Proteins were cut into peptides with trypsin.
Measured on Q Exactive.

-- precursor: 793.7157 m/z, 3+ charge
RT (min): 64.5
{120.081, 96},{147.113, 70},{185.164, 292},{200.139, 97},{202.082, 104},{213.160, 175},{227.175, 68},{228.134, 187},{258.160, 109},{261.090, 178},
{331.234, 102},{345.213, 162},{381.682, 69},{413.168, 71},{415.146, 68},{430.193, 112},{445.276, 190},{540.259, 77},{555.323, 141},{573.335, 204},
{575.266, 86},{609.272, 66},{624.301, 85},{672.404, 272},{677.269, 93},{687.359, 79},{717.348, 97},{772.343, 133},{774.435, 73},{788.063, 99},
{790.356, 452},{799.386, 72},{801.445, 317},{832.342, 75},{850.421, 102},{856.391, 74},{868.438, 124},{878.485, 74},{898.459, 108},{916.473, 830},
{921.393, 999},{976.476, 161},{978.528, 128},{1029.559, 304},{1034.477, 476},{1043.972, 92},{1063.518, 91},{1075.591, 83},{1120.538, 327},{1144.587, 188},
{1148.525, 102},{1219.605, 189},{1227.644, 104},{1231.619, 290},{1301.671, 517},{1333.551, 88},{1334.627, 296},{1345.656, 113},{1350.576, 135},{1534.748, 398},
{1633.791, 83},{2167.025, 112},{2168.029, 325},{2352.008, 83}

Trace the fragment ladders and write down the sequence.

The precursor at m/z 793.7157 with charge 3+ has a neutral mass of 2378.125 Da.

y ladder from the C-terminus, baseline water + proton = 19.018:
y1 147.113: +128.095 = K
y3 331.234: +184.121 = possibly A + L/I (order not shown)
y4 445.276: +114.042 = N
y5 573.335: +128.059 = Q
y6 672.404: +99.069 = V
y7 801.445: +129.041 = E
y8 916.473: +115.028 = D
y9 1029.559: +113.086 = L/I
y10 1144.587: +115.028 = D
y11 1231.619: +87.032 = S
y12 1345.656: +114.037 = N
From the final y ion to the whole peptide (MH+): 1033.48 = a gap of unknown composition

For the b series, read from the N-terminus and start from a proton (1.007):
b? 677.269: +676.262 = a gap of unknown composition
b? 790.356: +113.087 = L/I
b? 921.393: +131.037 = M
b? 1034.477: +113.084 = L/I
b? 1148.525: +114.048 = N
b? 1350.576: +202.051 = possibly D + S (order not shown)

That gives {676.262}LMLNSDLDEVQN{184.121}K; these steps do not settle the rest. Each L may be isoleucine.

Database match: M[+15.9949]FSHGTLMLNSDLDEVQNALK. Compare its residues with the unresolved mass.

676.262 Da is M[+15.9949]FSHGT, whose residues add up to 676.264.
184.121 Da is AL, whose residues add up to 184.121.
Total: 2378.125 Da calculated, 2378.125 Da from the precursor.

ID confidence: 99%
Peaks accounted for: b8 (921.393), y8 (916.473), b9 (1034.477), b7 (790.356), y7 (801.445), y9 (1029.559), y11 (1231.619), y6 (672.404), y5 (573.335), y4 (445.276), y10 (1144.587), internal LN (228.134), b12 (1350.576), b7-18 (772.343), y12 (1345.656), internal LNSD (430.193), y8-18 (898.459), internal NS (202.082), b10 (1148.525), y3 (331.234), internal LN-28 (200.139), imm. F (120.081), b6 (677.269), b12-17 (1333.551), y1 (147.113), b11-18^2 (609.272)